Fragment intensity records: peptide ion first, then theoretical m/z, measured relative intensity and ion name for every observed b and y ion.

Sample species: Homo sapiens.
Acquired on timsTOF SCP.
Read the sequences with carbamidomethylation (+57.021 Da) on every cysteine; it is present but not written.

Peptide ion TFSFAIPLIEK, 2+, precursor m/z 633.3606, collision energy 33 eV
[249.123, 125](b2) [276.155, 83](y2) [336.155, 145](b3) [389.239, 73](y3) [483.224, 74](b4) [502.324, 41](y4) [554.261, 104](b5) [599.376, 999](y5) [667.345, 59](b6) [712.460, 326](y6)
[783.497, 391](y7) [877.482, 58](b8) [930.566, 212](y8) [1017.598, 296](y9) [1119.609, 60](b10) [1164.666, 15](y10)

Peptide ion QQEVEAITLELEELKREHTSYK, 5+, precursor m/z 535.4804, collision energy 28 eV
[310.176, 592](y2) [386.167, 435](b3) [397.208, 686](y3) [485.235, 491](b4) [498.256, 486](y4) [524.780, 725](y8++) [581.322, 999](y9++) [614.278, 296](b5) [645.844, 619](y10++) [685.315, 246](b6)
[710.365, 580](y11++) [764.357, 290](y6) [831.428, 474](y13++) [887.970, 603](y14++) [938.494, 547](y15++) [955.515, 318](b16++)

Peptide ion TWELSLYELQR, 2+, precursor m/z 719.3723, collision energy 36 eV
[288.134, 765](b2) [417.177, 669](b3) [545.304, 508](y4) [708.367, 628](y5) [908.484, 999](y7) [1021.568, 379](y8) [1022.483, 435](b8)

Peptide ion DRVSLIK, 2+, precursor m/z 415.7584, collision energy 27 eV
[260.197, 132](y2) [272.135, 134](b2) [371.204, 139](b3) [458.236, 258](b4) [460.313, 126](y4) [559.381, 135](y5) [571.320, 999](b5) [684.404, 347](b6)

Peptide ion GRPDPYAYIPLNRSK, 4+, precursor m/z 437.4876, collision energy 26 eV
[311.183, 462](b3) [357.716, 779](y6++) [426.210, 462](b4) [504.289, 522](y4) [523.262, 818](b5) [617.373, 749](y5) [686.326, 590](b6) [714.426, 999](y6) [757.363, 802](b7) [920.426, 613](b8)
[1061.610, 590](y9)